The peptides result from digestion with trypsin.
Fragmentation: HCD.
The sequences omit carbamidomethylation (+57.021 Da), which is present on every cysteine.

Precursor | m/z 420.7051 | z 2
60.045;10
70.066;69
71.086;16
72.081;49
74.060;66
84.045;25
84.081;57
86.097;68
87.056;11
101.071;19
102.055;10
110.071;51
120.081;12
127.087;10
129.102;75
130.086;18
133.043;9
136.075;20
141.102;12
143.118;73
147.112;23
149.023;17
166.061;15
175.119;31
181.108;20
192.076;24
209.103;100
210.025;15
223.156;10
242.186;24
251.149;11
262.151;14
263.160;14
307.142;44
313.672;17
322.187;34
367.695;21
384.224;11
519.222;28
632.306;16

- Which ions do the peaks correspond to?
  209.10 [b2], 129.10 [y1-H2O], 70.07 [Imm-P], 86.10 [Imm-L/I], 84.08 [Imm-K-NH3], 110.07 [Imm-H], 307.14 [y2], 322.19 [b3], 519.22 [y4], 147.11 [y1], 181.11 [a2], 130.09 [y1-NH3], 632.31 [y5], 251.15 [internal HL], 223.16 [internal HL-CO], 133.04 [Imm-C(cam)]

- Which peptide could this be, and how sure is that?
  AHLPDCK, 90%